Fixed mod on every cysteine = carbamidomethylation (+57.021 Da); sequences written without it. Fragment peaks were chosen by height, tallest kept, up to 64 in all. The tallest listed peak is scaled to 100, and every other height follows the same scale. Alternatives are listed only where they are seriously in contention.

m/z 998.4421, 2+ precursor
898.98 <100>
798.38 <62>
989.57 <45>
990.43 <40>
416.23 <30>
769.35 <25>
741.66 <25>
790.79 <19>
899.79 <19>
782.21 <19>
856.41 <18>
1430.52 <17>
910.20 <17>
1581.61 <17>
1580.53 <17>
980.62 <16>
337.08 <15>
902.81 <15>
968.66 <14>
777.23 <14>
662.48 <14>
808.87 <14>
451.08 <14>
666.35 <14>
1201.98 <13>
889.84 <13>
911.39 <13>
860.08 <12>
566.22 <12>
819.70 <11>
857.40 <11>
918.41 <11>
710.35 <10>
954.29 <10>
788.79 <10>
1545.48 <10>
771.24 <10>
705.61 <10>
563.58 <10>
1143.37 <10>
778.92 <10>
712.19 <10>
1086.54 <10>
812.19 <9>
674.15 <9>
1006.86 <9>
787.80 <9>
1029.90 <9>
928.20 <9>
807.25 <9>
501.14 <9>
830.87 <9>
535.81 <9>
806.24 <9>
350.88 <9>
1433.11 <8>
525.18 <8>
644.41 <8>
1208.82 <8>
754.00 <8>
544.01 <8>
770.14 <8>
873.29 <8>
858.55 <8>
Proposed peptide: AQHNDSEQTQ[+0.9840]SPQQPGSR
Chance of being right: 75%
Alternative assignments: AQHNDSEQTQSPQ[+0.9840]QPGSR (confidence 10%); AQHNDSEQTQSPQQ[+0.9840]PGSR (confidence 5%)
The peaks do not settle the modification site.
Taxon: Sus scrofa; Precursor neutral mass: 1994.870 Da
Identified fragments for the first candidate: y4 (416.23), y7 (769.35), y8 (856.41), y10 (1086.54), y13 (1430.52), y14 (1545.48), y16++ (898.98), b3 (337.08), b4 (451.08), b5 (566.22), b7 (782.21), b8 (910.20), b14 (1580.53), b14++ (790.79), precursor-H2O++ (989.57), y8 13C (857.40), b8 13C (911.39), b14 13C (1581.61)

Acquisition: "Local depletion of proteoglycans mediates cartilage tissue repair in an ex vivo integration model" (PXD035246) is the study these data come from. Species sampled: Sus scrofa domesticus. Porcine articular cartilage explants were injured (cut) or left uninjured and cultured to study how damaged cartilage surfaces integrate. Newly synthesized proteins were labelled by pulsed SILAC (heavy arginine and lysine for 7 days after a light pre-culture) and the integration tissue was analysed by proteomics. Sample conditions: material: articular cartilage explant; medium: SILAC DMEM with 10% dialyzed FBS, heavy arginine and lysine. Cleaved with trypsin. Tandem mass spectra were obtained on Orbitrap Fusion Lumos by means of HCD fragmentation. Fragments were measured at unit resolution, so match them within 0.5 m/z.